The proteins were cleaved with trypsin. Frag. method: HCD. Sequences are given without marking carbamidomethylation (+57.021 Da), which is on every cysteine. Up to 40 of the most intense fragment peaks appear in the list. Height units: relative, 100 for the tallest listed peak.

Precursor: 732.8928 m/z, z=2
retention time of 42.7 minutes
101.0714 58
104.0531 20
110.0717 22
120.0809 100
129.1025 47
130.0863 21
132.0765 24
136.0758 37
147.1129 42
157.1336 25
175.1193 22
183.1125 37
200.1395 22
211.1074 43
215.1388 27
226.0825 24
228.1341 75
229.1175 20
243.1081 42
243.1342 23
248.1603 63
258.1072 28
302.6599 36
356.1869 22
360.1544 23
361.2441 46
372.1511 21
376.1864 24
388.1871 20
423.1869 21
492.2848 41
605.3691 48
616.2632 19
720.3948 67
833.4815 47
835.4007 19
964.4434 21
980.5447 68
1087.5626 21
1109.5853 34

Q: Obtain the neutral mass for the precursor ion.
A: First m/z − 1.00728, then × 2: 1463.771 Da.

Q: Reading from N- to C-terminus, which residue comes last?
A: K, that is, lysine.

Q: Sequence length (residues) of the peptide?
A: It contains 12 residues.

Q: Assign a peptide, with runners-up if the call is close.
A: {"INQEFLDLMLTK": "99%"}

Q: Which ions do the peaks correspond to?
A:
ion	m/z
imm. Q	101.0714
imm. M	104.0531
imm. F	120.0809
y1-H2O	129.1025
y1-NH3	130.0863
y1	147.1129
a2	200.1395
b2-NH3	211.1074
int LT	215.1388
b2	228.1341
int LD	229.1175
int NQ	243.1081
y2	248.1603
int QE	258.1072
y3	361.2441
int NQE	372.1511
int FLD	376.1864
y4	492.2848
y5	605.3691
y6	720.3948
y7	833.4815
y8	980.5447
y9	1109.5853

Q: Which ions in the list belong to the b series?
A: b2.

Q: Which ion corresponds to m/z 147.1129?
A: Peak m/z 147.1129 -> y1: the last residue (K), charge 1+.